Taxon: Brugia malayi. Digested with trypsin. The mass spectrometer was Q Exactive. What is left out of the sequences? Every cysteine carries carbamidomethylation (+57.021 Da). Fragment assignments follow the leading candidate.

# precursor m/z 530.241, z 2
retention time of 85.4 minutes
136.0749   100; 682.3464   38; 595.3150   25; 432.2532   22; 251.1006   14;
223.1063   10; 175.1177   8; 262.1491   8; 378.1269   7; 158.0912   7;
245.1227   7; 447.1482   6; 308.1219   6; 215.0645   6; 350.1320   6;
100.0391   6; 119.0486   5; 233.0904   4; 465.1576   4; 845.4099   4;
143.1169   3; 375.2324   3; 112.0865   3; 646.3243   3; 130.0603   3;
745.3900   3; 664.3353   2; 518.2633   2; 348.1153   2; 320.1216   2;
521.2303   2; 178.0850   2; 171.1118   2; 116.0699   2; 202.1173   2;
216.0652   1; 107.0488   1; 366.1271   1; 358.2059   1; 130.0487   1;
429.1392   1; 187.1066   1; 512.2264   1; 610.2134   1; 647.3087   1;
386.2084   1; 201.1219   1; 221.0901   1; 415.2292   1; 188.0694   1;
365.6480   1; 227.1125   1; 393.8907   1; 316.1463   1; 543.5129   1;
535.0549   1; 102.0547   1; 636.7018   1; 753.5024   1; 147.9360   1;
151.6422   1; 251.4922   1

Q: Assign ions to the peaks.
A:
| m/z | ion |
|---|---|
| 175.1177 | y_1 +R |
| 262.1491 | y_2 +S |
| 375.2324 | y_3 +L |
| 432.2532 | y_4 +G |
| 595.3150 | y_5 +Y |
| 682.3464 | y_6 +S |
| 845.4099 | y_7 +Y |
| 100.0391 | b_1 +[Acetyl]-G |
| 215.0645 | b_2 +D |
| 378.1269 | b_3 +Y |
| 465.1576 | b_4 +S |
| 158.0912 | y_1-NH3 |
| 245.1227 | y_2-NH3 |
| 358.2059 | y_3-NH3 |
| 415.2292 | y_4-NH3 |
| 664.3353 | y_6-H2O |
| 447.1482 | b_4-H2O |
| 610.2134 | b_5-H2O |
| 350.1320 | a_3 |
| 521.2303 | parent-H2O++ |
| 143.1169 | int. GL-CO |
| 171.1118 | int. GL |
| 201.1219 | int. LS |
| 221.0901 | int. YG |
| 223.1063 | int. YS-CO |
| 233.0904 | int. YS-H2O |
| 251.1006 | int. YS |
| 308.1219 | int. SYG |
| 348.1153 | int. DYS-H2O |
| 366.1271 | int. DYS |
| 112.0865 | immonium R-NH3 |
| 136.0749 | immonium Y |
| 216.0652 | b_2 isotope |

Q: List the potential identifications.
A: [Acetyl]-GDYSYGLSR [firm, 99%]
Probably mixed in: VSEVQGTANR, 2+, precursor 530.77. Ions: b_2 187.1066, b_3 316.1463, y_5 518.2633, y_6 646.3243, y_7 745.3900